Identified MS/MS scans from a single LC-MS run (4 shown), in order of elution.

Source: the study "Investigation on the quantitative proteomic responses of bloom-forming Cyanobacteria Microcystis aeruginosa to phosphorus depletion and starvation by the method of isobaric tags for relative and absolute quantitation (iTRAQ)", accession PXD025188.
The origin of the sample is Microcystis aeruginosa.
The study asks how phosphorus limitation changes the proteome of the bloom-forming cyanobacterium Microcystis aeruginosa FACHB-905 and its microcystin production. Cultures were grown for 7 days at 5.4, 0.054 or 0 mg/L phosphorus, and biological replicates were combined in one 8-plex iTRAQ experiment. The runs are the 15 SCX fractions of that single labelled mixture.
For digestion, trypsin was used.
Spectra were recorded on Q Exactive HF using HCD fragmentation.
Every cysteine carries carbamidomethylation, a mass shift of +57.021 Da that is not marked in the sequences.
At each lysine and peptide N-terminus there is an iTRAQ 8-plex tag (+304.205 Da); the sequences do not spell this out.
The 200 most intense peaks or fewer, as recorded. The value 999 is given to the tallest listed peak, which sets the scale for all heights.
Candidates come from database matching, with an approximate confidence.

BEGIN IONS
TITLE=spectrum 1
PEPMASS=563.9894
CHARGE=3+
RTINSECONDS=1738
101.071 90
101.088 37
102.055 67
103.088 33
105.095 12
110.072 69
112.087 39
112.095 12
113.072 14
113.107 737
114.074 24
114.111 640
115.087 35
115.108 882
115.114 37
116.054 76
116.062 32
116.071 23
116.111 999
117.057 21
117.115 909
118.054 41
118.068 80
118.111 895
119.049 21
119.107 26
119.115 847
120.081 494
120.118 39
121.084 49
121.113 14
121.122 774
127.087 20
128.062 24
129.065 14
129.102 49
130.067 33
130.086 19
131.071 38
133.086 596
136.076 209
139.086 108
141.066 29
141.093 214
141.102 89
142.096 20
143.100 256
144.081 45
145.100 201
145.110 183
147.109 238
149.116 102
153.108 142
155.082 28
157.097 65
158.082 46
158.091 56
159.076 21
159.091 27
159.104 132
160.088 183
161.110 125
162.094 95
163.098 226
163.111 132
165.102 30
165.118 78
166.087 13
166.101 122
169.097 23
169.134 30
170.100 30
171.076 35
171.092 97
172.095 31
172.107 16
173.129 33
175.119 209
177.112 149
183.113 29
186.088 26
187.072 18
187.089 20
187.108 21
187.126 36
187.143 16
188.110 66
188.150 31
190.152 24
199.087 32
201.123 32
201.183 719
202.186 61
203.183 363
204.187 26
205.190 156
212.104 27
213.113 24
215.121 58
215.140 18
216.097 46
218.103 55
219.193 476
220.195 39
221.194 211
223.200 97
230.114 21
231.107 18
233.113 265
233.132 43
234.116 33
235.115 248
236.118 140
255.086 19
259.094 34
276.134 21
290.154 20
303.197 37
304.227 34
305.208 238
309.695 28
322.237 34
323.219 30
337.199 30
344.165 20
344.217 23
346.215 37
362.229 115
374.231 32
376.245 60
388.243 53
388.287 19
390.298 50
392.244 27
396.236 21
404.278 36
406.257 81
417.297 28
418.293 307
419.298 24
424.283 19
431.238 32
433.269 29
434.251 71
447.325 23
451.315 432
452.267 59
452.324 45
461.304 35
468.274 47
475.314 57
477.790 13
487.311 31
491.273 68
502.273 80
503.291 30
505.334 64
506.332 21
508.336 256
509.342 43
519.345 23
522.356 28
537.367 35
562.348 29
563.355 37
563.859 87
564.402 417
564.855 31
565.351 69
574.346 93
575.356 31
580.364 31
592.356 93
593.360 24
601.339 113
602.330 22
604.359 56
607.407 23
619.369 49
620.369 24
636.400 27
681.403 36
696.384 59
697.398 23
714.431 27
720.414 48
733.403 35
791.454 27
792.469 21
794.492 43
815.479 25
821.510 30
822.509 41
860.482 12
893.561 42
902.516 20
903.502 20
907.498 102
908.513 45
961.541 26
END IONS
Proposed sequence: TVSLSDFQGK, probability 90%
Explained intensity: 40%; Precursor neutral mass: 1688.946 Da
Fragment assignments: 101.071 -> immonium Q, 113.107 -> reporter ion, 114.111 -> reporter ion, 115.108 -> reporter ion, 115.114 -> reporter ion, 116.111 -> reporter ion, 117.115 -> reporter ion, 118.111 -> reporter ion, 119.107 -> reporter ion, 119.115 -> reporter ion, 120.118 -> reporter ion, 121.113 -> reporter ion, 121.122 -> reporter ion, 305.208 -> tag ion, 406.257 -> b1, 451.315 -> y1, 487.311 -> b2-H2O, 508.336 -> y2, 509.342 -> y2 iso1, 574.346 -> b3-H2O, 592.356 -> b3, 593.360 -> b3 iso1, 619.369 -> y3-NH3, 620.369 -> y3-NH3 iso1, 636.400 -> y3, 792.469 -> b5, 907.498 -> b6

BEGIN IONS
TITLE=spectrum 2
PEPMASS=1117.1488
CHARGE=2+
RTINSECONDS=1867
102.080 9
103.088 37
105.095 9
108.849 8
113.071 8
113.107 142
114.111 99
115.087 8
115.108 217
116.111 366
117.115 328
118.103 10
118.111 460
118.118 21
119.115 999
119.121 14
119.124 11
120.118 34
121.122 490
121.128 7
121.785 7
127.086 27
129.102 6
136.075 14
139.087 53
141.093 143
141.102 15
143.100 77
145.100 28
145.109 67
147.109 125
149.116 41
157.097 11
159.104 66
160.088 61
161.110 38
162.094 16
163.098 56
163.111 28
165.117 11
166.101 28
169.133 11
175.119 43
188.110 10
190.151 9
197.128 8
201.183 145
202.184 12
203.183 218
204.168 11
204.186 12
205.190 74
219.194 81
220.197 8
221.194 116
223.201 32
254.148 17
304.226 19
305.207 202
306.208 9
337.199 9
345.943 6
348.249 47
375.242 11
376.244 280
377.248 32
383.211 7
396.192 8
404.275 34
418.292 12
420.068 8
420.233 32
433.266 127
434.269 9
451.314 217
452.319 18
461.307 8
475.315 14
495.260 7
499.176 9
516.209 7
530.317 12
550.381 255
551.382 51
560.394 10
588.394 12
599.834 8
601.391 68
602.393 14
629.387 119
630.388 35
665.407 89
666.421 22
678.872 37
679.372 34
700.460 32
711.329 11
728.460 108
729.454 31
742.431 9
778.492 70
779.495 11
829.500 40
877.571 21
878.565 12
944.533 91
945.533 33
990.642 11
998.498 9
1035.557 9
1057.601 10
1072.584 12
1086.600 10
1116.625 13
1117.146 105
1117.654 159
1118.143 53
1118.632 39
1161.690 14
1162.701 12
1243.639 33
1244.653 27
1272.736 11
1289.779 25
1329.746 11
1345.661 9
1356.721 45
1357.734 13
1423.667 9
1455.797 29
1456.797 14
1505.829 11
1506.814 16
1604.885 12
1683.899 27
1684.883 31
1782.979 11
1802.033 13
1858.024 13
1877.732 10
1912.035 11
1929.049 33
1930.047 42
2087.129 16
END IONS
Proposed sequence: AGPVVTDQGNLVIDVK, probability 99%
Explained intensity: 70%; Precursor neutral mass: 2232.283 Da
Fragment assignments: 113.107 -> reporter ion, 114.111 -> reporter ion, 115.108 -> reporter ion, 116.111 -> reporter ion, 117.115 -> reporter ion, 118.103 -> reporter ion, 118.111 -> reporter ion, 118.118 -> reporter ion, 119.115 -> reporter ion, 119.121 -> reporter ion, 120.118 -> reporter ion, 121.122 -> reporter ion, 254.148 -> internal-GPV, 305.207 -> tag ion, 306.208 -> tag ion iso1, 348.249 -> a1, 376.244 -> b1, 377.248 -> b1 iso1, 433.266 -> b2, 434.269 -> b2 iso1, 451.314 -> y1, 452.319 -> y1 iso1, 530.317 -> b3, 550.381 -> y2, 551.382 -> y2 iso1, 601.391 -> a4, 602.393 -> a4 iso1, 629.387 -> b4, 630.388 -> b4 iso1, 665.407 -> y3, 700.460 -> a5, 728.460 -> b5, 778.492 -> y4, 779.495 -> y4 iso1, 829.500 -> b6, 877.571 -> y5, 944.533 -> b7, 945.533 -> b7 iso1, 990.642 -> y6, 1072.584 -> b8, 1117.146 -> precursor++, 1117.654 -> precursor++ iso1, 1161.690 -> y8, 1162.701 -> y8 iso1, 1243.639 -> b10, 1244.653 -> b10 iso1, 1272.736 -> y9-NH3, 1289.779 -> y9, 1356.721 -> b11, 1357.734 -> b11 iso1, 1455.797 -> b12, 1456.797 -> b12 iso1, 1505.829 -> y11, 1604.885 -> y12, 1683.899 -> b14, 1782.979 -> b15, 1858.024 -> y15

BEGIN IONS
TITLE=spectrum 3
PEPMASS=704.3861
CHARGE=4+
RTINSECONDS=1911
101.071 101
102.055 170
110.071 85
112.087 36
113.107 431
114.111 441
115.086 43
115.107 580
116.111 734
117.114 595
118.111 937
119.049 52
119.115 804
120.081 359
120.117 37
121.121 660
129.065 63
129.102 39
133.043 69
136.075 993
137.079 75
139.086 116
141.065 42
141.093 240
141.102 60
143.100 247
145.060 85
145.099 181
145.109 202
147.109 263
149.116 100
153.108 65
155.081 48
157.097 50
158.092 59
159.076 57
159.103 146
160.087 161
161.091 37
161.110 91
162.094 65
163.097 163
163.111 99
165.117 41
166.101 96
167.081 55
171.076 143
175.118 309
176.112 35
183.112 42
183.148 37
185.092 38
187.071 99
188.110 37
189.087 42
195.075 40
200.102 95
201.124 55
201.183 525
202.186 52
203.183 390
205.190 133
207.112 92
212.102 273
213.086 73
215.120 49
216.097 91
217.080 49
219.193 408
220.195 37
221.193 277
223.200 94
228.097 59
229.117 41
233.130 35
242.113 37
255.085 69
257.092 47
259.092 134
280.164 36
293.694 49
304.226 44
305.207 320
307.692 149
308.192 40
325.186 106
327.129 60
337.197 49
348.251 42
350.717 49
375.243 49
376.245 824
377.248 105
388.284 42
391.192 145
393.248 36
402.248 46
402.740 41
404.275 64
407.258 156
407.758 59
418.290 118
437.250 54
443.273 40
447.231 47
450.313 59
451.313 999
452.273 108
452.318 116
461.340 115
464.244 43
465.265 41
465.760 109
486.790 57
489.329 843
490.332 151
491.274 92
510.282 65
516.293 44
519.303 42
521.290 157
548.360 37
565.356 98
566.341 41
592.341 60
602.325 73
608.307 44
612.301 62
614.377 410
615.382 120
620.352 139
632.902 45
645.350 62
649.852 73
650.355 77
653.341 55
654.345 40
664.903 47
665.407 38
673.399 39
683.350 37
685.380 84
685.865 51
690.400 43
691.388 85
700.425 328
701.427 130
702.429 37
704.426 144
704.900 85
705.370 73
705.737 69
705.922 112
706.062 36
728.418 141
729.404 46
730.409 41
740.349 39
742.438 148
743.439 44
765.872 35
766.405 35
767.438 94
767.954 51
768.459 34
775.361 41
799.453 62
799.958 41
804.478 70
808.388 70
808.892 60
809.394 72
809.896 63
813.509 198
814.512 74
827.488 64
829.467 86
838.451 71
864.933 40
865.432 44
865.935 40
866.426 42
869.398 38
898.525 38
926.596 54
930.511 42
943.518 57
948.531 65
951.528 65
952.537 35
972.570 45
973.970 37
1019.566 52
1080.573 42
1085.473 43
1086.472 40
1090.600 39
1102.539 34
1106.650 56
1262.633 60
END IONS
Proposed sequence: AIPNLLVM[Oxidation]RPGDGTETSGAYK, probability 85% / AIPNLLVMRP[Oxidation]GDGTETSGAYK, probability 15%
The fragments leave the site open.
Explained intensity: 48%; Precursor neutral mass: 2813.515 Da
Fragment assignments under the best match: 102.055 -> immonium E, 112.087 -> immonium R-NH3, 113.107 -> reporter ion, 114.111 -> reporter ion, 115.107 -> reporter ion, 116.111 -> reporter ion, 117.114 -> reporter ion, 118.111 -> reporter ion, 119.115 -> reporter ion, 120.117 -> reporter ion, 121.121 -> reporter ion, 136.075 -> immonium Y, 137.079 -> immonium Y iso1, 216.097 -> internal-SGA, 307.692 -> y2++, 308.192 -> y2++ iso1, 325.186 -> internal-IPN, 327.129 -> internal-PGDG, 348.251 -> a1, 376.245 -> b1, 377.248 -> b1 iso1, 451.313 -> y1, 452.318 -> y1 iso1, 461.340 -> a2, 465.760 -> y6++, 489.329 -> b2, 490.332 -> b2 iso1, 516.293 -> internal-LVM[Oxidation]R, 614.377 -> y2, 615.382 -> y2 iso1, 664.903 -> b9++, 665.407 -> b9++ iso1, 700.425 -> b4, 701.427 -> b4 iso1, 702.429 -> b4 iso2, 742.438 -> y4, 743.439 -> y4 iso1, 799.453 -> b12++, 799.958 -> b12++ iso1, 813.509 -> b5, 814.512 -> b5 iso1, 829.467 -> y5, 926.596 -> b6, 930.511 -> y6

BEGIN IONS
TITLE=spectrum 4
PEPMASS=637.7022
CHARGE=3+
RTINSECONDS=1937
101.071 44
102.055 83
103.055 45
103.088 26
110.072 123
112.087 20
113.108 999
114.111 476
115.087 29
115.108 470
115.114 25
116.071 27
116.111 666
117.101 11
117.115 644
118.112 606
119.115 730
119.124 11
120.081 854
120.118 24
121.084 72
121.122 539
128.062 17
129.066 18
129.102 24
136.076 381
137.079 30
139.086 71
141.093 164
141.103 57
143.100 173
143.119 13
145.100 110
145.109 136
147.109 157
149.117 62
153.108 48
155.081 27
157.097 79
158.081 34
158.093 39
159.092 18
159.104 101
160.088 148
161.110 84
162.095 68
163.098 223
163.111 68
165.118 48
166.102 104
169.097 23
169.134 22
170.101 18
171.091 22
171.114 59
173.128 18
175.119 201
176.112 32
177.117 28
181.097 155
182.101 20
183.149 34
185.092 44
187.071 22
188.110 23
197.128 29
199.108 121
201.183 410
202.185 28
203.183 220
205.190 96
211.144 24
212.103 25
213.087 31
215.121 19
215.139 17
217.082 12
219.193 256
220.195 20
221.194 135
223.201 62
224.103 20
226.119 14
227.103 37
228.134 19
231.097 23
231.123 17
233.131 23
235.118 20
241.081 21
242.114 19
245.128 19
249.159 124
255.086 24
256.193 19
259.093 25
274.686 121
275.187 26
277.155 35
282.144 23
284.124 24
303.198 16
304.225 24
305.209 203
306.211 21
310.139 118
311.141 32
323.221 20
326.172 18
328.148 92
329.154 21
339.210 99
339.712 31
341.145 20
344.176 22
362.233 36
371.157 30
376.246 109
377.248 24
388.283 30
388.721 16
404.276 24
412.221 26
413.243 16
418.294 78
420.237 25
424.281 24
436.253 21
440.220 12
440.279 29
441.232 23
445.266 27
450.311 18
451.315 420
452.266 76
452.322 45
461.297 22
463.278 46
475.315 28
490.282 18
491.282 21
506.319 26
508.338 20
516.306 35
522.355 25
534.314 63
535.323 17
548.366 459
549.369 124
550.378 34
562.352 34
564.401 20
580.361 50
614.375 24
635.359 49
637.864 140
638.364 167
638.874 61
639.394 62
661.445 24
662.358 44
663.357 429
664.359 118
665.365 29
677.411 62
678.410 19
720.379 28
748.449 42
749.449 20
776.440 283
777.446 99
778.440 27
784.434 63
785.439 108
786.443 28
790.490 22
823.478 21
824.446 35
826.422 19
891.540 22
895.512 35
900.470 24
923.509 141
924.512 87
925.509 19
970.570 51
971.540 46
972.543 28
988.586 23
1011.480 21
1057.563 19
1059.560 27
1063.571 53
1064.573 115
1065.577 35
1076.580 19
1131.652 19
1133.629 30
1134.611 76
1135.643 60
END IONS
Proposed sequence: ASAEIFPTELPK, probability 99%
Explained intensity: 50%; Precursor neutral mass: 1910.085 Da
Fragment assignments: 102.055 -> immonium E, 113.108 -> reporter ion, 114.111 -> reporter ion, 115.108 -> reporter ion, 115.114 -> reporter ion, 116.111 -> reporter ion, 117.101 -> reporter ion, 117.115 -> reporter ion, 118.112 -> reporter ion, 119.115 -> reporter ion, 120.118 -> reporter ion, 121.122 -> reporter ion, 274.686 -> y2++, 275.187 -> y2++ iso1, 305.209 -> tag ion, 306.211 -> tag ion iso1, 310.139 -> internal-PTE-H2O, 311.141 -> internal-PTE-H2O iso1, 328.148 -> internal-PTE, 329.154 -> internal-PTE iso1, 344.176 -> internal-TEL, 376.246 -> b1, 377.248 -> b1 iso1, 441.232 -> internal-PTEL, 445.266 -> b2-H2O, 451.315 -> y1, 452.322 -> y1 iso1, 463.278 -> b2, 506.319 -> a3, 516.306 -> b3-H2O, 534.314 -> b3, 548.366 -> y2, 549.369 -> y2 iso1, 635.359 -> a4, 661.445 -> y3, 663.357 -> b4, 664.359 -> b4 iso1, 665.365 -> b4 iso2, 748.449 -> a5, 749.449 -> a5 iso1, 776.440 -> b5, 777.446 -> b5 iso1, 790.490 -> y4, 891.540 -> y5, 895.512 -> a6, 923.509 -> b6, 924.512 -> b6 iso1, 925.509 -> b6 iso2, 970.570 -> y6-H2O, 988.586 -> y6